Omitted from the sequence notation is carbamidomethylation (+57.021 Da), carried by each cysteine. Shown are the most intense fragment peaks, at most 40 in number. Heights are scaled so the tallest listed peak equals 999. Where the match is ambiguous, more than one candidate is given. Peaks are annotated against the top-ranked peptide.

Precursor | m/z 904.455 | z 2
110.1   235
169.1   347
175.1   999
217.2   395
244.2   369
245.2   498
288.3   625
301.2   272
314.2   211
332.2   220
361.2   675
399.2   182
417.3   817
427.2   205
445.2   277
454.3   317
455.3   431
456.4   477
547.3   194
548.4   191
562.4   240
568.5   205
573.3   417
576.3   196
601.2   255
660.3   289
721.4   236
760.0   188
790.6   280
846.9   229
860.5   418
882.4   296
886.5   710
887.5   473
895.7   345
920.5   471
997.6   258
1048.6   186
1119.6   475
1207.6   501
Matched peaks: 361.2 (y3) | 573.3 (y5) | 660.3 (y6) | 860.5 (y8) | 997.6 (y9) | 1207.6 (y11) | 601.2 (b5) | 332.2 (b3-H2O) | 175.1 (y1 or a2) | 895.7 (p-H2O++) | 110.1 (immonium H)
Peptide call: TTFNHPLHLSSPDSVR
Posterior probability: 90%
Modifications: none; Bonds covered: 6 of 15; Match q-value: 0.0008; Protein match: Uncharacterized protein (SPN3US_0165, G5DEQ8); Location: 11-26; Taxon: Salmonella phage; Residues the ladder does not order: T1-H5, P6-L7, L9-S10, P12-D13, S14-R16

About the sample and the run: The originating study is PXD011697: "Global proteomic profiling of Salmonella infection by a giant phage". Sample: Salmonella phage SPN3US. Conditions of this sample: material: cells; medium: M9CA medium with glucose. Peptides were produced with trypsin as the protease. The instrument used was Orbitrap Fusion Lumos. Fragment tolerance: 0.5 m/z.